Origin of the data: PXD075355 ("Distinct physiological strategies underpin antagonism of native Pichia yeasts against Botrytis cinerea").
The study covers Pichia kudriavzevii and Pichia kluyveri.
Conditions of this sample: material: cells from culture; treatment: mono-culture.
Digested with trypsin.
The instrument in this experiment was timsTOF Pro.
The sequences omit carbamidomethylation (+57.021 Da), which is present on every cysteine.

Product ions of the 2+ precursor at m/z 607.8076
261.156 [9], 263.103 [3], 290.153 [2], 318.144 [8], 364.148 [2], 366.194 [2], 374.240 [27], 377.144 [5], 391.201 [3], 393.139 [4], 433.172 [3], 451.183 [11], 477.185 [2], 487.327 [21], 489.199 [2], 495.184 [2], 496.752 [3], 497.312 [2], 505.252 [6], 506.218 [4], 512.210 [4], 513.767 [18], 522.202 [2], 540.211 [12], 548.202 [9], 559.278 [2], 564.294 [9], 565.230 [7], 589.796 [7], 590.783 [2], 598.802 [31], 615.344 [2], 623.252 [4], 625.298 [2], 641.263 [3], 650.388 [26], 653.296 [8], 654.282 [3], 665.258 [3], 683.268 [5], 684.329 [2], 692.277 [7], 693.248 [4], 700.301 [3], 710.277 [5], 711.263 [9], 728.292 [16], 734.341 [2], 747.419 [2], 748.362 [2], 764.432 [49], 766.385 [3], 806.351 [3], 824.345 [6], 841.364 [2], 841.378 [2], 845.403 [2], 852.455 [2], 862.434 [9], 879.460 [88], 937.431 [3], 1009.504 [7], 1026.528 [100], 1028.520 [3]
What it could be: {"STFDNYILNK": 0.99}
Modified residues: none
Elemental formula: C55H83N13O18
Theoretical neutral mass: 1213.5979 Da
Bonds covered: 8 of 9
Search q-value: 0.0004
Stretches of unproven order: N9-K10
Fragment matches:
* 261.156 = y2
* 374.240 = y3
* 487.327 = y4
* 650.388 = y5
* 764.432 = y6
* 879.460 = y7
* 1026.528 = y8
* 513.767 = y8(2+)
* 564.294 = y9(2+)
* 451.183 = b4
* 565.230 = b5
* 728.292 = b6
* 841.378 = b7
* 862.434 = y7-NH3
* 1009.504 = y8-NH3
* 505.252 = y8-NH3(2+)
* 318.144 = b3-H2O
* 433.172 = b4-H2O
* 548.202 = b5-NH3
* 710.277 = b6-H2O
* 711.263 = b6-NH3
* 824.345 = b7-NH3
* 937.431 = b8-NH3
* 700.301 = a6
* 598.802 = precursor-H2O(2+)
* 263.103 = internal FD
* 364.148 = internal TFD
* 377.144 = internal FDN
* 391.201 = internal NYI
* 393.139 = internal DNY
* 540.211 = internal FDNY